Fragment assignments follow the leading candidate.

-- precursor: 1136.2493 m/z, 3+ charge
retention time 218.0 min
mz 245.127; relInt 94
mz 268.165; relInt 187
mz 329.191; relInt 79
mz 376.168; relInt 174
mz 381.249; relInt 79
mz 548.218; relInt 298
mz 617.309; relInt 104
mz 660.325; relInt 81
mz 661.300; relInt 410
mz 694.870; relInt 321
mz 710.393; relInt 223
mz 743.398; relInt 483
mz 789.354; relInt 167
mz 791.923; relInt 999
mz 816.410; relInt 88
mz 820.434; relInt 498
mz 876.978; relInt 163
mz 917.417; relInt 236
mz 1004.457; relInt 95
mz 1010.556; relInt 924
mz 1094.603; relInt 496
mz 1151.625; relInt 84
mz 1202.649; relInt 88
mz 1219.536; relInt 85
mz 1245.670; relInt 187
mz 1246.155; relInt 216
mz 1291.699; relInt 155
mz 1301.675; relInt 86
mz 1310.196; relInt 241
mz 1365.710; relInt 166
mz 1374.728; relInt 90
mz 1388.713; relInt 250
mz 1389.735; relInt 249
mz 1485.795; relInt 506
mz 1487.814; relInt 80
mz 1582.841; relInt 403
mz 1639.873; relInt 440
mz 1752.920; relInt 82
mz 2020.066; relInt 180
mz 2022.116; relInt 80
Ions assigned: internal PF at 245.127, internal PGI at 268.165, y3 at 329.191, internal PFM at 376.168, internal PGIL at 381.249, b5 at 548.218, internal PFMLQ at 617.309, b6 at 661.300, y14^2 at 694.870, y8 at 710.393, y15^2 at 743.398, b7 at 789.354, y16^2 at 791.923, y17^2 at 820.434, y18^2 at 876.978, b8 at 917.417, b9 at 1004.457, y21^2 at 1010.556, y23^2 at 1094.603, y24^2 at 1151.625, b11 at 1219.536, y26^2 at 1245.670, y13 at 1291.699, y15 at 1485.795, y16 at 1582.841, y17 at 1639.873, y18 at 1752.920
Top candidate: GDPFMLQQSTNPAPGILGPPPPSFHLGGPAVGPR
Certainty: probable, 90%
Competing matches: nothing close
Explained intensity: 81%
Bond coverage: 16 of 33
Organism: Homo sapiens
Precursor neutral mass: 3405.726 Da

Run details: The biological source of the sample is Homo sapiens. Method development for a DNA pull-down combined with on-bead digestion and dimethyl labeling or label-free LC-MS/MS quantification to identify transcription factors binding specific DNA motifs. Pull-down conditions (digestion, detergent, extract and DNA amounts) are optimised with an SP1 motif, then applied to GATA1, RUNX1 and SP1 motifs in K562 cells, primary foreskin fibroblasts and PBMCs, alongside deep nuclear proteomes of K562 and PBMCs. Fragmentation technique: HCD.